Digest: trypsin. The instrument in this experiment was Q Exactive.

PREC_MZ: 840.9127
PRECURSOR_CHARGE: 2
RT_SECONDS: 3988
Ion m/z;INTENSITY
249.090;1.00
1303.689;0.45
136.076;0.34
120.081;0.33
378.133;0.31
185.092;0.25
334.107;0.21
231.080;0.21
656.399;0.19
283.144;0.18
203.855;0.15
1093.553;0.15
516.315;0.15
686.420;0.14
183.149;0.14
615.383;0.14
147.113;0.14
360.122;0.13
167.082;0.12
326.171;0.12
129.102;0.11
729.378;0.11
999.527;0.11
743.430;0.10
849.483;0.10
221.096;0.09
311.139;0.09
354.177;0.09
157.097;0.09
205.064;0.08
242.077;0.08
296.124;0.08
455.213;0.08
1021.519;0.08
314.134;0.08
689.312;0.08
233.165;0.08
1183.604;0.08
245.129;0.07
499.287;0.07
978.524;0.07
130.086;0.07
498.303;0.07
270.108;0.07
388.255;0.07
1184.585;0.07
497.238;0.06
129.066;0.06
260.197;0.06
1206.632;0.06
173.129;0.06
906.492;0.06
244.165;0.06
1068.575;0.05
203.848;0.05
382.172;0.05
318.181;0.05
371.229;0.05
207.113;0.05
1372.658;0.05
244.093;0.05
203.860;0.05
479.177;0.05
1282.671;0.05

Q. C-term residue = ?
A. K, that is, lysine.

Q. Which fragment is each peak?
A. 147.113 (y1 +K), 260.197 (y2 +L), 388.255 (y3 +Q), 516.315 (y4 +Q), 615.383 (y5 +V), 686.420 (y6 +A), 849.483 (y7 +Y), 978.524 (y8 +E), 1093.553 (y9 +D), 1206.632 (y10 +I), 1303.689 (y11 +P), 249.090 (b2 +M[Oxidation]T), 378.133 (b3 +E), 129.102 (y1-H2O), 130.086 (y1-NH3), 371.229 (y3-NH3), 498.303 (y4-H2O), 499.287 (y4-NH3), 185.092 (b2-CH4SO), 231.080 (b2-H2O), 314.134 (b3-CH4SO), 360.122 (b3-H2O), 221.096 (a2), 326.171 (int PID), 455.213 (int EPID), 479.177 (int DEYA), 689.312 (int PIDEYA), 136.076 (imm. Y)

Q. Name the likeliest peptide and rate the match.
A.
1. M[Oxidation]TEPIDEYAVQQLK - 99%

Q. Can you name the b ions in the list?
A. b2 and b3.